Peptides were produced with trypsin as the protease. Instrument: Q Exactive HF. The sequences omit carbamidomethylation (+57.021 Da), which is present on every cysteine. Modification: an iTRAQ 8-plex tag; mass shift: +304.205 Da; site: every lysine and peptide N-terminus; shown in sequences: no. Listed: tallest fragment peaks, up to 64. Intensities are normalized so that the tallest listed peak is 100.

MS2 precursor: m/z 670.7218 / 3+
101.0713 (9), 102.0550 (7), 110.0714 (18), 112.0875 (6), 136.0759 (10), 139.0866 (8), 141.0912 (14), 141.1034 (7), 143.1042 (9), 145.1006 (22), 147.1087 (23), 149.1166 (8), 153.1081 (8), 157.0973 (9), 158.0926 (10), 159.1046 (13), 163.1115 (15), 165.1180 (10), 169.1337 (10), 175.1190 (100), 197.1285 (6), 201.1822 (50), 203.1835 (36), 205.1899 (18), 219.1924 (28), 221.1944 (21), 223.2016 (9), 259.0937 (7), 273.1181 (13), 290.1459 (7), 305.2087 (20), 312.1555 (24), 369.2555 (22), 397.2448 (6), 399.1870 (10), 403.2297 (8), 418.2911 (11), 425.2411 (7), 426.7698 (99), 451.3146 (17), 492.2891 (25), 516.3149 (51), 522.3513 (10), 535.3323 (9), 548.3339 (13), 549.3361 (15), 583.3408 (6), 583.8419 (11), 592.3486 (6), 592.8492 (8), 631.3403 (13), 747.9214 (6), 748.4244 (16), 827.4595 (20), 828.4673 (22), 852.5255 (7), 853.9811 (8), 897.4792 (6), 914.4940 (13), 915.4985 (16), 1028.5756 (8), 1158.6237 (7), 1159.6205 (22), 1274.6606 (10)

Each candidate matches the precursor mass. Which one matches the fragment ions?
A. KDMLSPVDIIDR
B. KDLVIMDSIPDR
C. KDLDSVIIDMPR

Answer: A, KDMLSPVDIIDR. Matches among the b and y ions: 14 for A, 6 for B and 5 for C.

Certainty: 99%
Ion assignments:
* 112.09 = immonium R-NH3
* 158.09 = y1-NH3
* 169.13 = internal-PV-CO
* 175.12 = y1
* 197.13 = internal-PV
* 273.12 = y2-NH3
* 290.15 = y2
* 312.16 = internal-PVD
* 369.26 = b1++
* 397.24 = internal-LSPV
* 399.19 = internal-SPVD
* 403.23 = y3
* 425.24 = internal-PVDI
* 426.77 = b2++
* 492.29 = b3++
* 516.31 = y4
* 583.34 = b5-H2O++
* 583.84 = b5-NH3++
* 592.35 = b5++
* 592.85 = b5++ M+1
* 631.34 = y5
* 747.92 = b8++
* 827.46 = y7
* 852.53 = b2
* 897.48 = y8-NH3
* 914.49 = y8
* 1158.62 = y10